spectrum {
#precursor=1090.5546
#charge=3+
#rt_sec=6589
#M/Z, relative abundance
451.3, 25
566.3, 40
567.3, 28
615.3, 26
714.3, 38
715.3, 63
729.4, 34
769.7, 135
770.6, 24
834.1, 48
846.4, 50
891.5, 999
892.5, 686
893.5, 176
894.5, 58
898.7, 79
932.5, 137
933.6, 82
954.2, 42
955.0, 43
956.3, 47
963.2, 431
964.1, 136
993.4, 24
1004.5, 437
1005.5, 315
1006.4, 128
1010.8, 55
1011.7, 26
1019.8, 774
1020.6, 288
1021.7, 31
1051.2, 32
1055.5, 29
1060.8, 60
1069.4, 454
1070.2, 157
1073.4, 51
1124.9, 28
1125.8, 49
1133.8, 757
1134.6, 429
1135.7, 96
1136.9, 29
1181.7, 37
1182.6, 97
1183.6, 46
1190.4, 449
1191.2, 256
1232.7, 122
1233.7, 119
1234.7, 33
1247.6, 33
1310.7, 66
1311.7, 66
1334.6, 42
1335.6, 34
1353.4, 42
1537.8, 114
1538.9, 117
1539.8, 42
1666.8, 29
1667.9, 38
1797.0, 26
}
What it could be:
  [TMTpro]-GVENDLSYQNIEEEIVELPDLDYLR - 0.99
PTMs: a TMTpro tag on the N-terminus; Precursor mass error: +3.3 ppm; Share of listed intensity explained: 69%; Backbone bonds with an ion: 13 of 24
Fragment assignments: 451.3 (y3+); 566.3 (y4+); 769.7 (b11++); 834.1 (b12++); 891.5 (y7+); 892.5 (y7+ iso1); 898.7 (b13++); 932.5 (b6+); 933.6 (b6+ iso1); 963.2 (b14++); 1004.5 (y8+); 1005.5 (y8+ iso1); 1019.8 (b15++); 1069.4 (b16++); 1133.8 (b17++); 1182.6 (b8+); 1183.6 (b8+ iso1); 1190.4 (b18++); 1232.7 (y10+); 1233.7 (y10+ iso1); 1310.7 (b9+); 1311.7 (b9+ iso1); 1537.8 (b11+); 1666.8 (b12+)

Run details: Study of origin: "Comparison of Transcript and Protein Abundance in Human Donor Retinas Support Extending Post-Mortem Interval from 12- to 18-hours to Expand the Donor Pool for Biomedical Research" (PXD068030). The specimen is from Homo sapiens. Conditions of this sample: material: retina (macular punch inferior to fovea); mixed in multiplex: post-mortem interval 12 h and 18 h, 7 donors; fraction: high pH fraction 20% acetonitrile. Cleaved with trypsin. These are CID spectra acquired on Orbitrap Eclipse. Expect fragment mass errors of up to 0.5 m/z.